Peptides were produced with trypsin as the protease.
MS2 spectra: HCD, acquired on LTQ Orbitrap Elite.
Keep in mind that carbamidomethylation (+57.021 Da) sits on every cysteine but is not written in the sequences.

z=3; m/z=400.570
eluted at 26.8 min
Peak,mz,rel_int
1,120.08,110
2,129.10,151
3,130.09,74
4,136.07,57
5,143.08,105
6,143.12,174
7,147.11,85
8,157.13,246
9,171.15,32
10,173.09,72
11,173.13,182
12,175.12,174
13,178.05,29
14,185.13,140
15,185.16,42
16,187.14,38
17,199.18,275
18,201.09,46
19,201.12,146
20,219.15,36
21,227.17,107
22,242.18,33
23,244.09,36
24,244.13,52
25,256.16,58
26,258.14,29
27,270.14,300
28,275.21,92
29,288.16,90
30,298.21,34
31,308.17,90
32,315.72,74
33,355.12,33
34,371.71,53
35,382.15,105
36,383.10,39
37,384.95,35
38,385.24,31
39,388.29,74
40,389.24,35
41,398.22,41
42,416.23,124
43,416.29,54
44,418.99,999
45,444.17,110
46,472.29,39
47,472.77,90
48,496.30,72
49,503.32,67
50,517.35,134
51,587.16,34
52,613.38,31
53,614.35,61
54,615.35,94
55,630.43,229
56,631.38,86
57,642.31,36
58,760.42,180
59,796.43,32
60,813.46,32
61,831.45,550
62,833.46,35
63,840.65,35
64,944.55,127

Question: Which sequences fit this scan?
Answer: AALLAEQDIKK [very strong]

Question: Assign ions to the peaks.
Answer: 831.45 (y7+), 760.42 (y6+), 129.10 (y1-H2O+), 416.23 (y7++), 444.17 (AEQD internal), 143.08 (b2+), 275.21 (y2+), 472.77 (y8++), 631.38 (y5+), 147.11 (y1+), 130.09 (y1-NH3+), 388.29 (y3+), 503.32 (y4+), 614.35 (y5-NH3+), 256.16 (b3+), 371.71 (y6-H2O++), 298.21 (ALL internal)